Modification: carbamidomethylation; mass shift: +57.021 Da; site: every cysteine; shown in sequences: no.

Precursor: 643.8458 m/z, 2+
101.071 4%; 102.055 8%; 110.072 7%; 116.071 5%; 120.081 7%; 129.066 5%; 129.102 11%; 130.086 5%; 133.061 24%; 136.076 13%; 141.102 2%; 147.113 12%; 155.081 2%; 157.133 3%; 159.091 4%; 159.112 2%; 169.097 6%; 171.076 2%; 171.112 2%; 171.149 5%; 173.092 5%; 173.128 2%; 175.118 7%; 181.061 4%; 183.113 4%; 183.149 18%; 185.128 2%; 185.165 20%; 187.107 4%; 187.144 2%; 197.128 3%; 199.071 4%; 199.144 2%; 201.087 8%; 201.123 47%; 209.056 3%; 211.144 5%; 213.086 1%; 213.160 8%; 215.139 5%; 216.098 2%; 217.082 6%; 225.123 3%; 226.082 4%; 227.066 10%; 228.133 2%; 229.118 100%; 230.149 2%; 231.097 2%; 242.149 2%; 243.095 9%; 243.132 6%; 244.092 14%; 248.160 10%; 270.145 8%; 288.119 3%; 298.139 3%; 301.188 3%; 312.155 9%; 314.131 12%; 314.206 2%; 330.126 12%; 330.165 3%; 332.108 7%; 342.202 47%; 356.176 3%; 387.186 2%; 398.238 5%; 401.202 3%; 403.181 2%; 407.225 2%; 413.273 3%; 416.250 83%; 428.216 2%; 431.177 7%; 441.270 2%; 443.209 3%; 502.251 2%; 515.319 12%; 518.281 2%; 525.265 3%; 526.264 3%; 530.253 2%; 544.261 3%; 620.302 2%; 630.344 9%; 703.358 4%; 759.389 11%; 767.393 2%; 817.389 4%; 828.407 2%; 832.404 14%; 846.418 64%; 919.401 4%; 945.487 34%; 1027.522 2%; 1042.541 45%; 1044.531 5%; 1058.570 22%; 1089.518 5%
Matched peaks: 102.055 (immonium E); 129.102 (y(1)-H2O); 130.086 (y(1)-NH3); 141.102 (int PA-CO); 147.113 (y(1)); 155.081 (int AT-H2O); 159.112 (int VS-CO); 169.097 (int PA); 173.092 (int AT); 185.165 (int LV-CO); 187.107 (int VS); 197.128 (int VP); 199.071 (int SE-H2O); 201.123 (a(2)); 213.160 (int LV); 215.139 (int EL-CO); 217.082 (int SE); 225.123 (int EL-H2O); 229.118 (b(2)); 230.149 (y(2)-H2O); 243.132 (int EL); 248.160 (y(2)); 270.145 (int PAT); 301.188 (y(3)-H2O); 312.155 (int DVP); 314.206 (a(3)); 332.108 (int SED); 342.202 (b(3)); 398.238 (y(4)-H2O); 413.273 (a(4)); 416.250 (y(4)); 431.177 (int VSED); 441.270 (b(4)); 515.319 (y(5)); 630.344 (y(6)); 759.389 (y(7)); 828.407 (y(8)-H2O); 846.418 (y(8)); 945.487 (y(9)); 1058.570 (y(10))
Match: VELVSEDVPATK, 0.99
Mods: none | Elemental formula: C56H95N13O21 | Calculated monoisotopic mass: 1285.6765 Da | Share of listed intensity explained: 64% | Backbone bonds with an ion: 9 of 11 | Protein match: Uncharacterized protein wu:fc22b06 (wu:fc22b06, A0AC58IHX6) | Species: Danio rerio | Observed mass: 1285.677 Da | Residues the ladder does not order: V1-E2, P9-A10

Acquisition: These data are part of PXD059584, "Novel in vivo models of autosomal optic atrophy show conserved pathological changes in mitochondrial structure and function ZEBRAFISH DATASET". The sample under study is from Danio rerio. Sample details: material: larval heads. The peptides come from proteins digested with trypsin. Spectra were acquired on Q Exactive. Where isotope peaks gave a fragment's charge, it was converted to its singly charged m/z.